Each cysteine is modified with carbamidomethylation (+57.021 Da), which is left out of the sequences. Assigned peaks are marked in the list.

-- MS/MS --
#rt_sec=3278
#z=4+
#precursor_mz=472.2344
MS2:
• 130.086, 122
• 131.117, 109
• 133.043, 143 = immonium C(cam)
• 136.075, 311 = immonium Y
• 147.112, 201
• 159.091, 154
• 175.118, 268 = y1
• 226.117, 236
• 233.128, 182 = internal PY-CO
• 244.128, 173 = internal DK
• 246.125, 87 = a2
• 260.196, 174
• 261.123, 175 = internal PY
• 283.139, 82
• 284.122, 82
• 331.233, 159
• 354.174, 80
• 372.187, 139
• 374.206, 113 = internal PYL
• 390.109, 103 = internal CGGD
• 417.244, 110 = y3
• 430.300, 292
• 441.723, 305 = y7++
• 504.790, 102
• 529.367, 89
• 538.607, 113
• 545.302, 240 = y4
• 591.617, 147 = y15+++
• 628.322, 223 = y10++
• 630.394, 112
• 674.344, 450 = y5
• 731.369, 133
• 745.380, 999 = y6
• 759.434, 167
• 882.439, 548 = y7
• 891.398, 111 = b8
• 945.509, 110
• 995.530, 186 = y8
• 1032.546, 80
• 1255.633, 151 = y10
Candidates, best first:
1) ICGGDKPYLHAEQLER (near certain)
Mods: only the fixed ones
Molecular formula: C81H128N24O26S
Matched intensity: 65%
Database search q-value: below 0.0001
From protein: ATL (MEDL_2902, A0A8S3PUR0)
Position in protein: 334-349
Observed mass: 1884.908 Da
Residues whose order the peaks leave open: C2-K6, P7-Y8, L14-E15

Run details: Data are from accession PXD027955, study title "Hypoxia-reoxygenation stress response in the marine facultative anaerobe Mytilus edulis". The material is from Mytilus edulis. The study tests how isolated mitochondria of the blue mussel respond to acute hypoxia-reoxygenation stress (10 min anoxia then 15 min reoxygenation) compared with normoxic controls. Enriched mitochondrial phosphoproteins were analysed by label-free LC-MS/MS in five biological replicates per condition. Sample conditions: material: digestive gland mitochondria; extract: phosphoprotein enrichment; treatment: hypoxia-reoxygenation (10 min anoxia, 15 min reoxygenation). Proteolysis: trypsin. The mass spectrometer used for acquisition was Q Exactive.